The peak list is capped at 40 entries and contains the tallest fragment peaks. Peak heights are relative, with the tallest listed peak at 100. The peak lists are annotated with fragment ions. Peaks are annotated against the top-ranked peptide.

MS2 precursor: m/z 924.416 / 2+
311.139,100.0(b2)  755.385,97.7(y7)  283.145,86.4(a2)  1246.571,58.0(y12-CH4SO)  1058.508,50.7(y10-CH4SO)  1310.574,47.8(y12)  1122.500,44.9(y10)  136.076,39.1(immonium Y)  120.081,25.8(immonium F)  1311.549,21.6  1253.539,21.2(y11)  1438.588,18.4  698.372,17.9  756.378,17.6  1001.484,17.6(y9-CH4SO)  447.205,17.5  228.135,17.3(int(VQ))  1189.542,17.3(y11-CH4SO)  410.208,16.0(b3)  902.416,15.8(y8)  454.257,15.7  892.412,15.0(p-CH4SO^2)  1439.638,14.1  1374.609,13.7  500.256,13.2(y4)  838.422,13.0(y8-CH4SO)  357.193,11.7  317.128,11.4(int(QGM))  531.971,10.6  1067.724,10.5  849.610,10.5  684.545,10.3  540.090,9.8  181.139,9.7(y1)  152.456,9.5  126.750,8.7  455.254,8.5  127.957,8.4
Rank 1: YFVQGMGYM[Oxidation]PSASMTR[Label:13C(6)]
Reliability: 99%
Other candidates: none found
PTMs: oxidation on M9 and a heavy SILAC label on R16 | Calculated mass: 1846.8148 Da | Share of listed intensity explained: 75% | Bonds covered: 9 of 15 | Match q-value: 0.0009 | Source protein: Protein NDRG1 (NDRG1, Q92597) | Protein positions: 307-322 | Observed mass: 1846.817 Da

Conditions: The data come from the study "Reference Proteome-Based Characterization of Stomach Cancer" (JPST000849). Origin (species): Homo sapiens. Experimental condition: strain: SNU-1; material: cells; health: stomach cancer; fraction: fraction 7. Peptides were generated by digestion with trypsin. These are HCD spectra acquired on Q Exactive.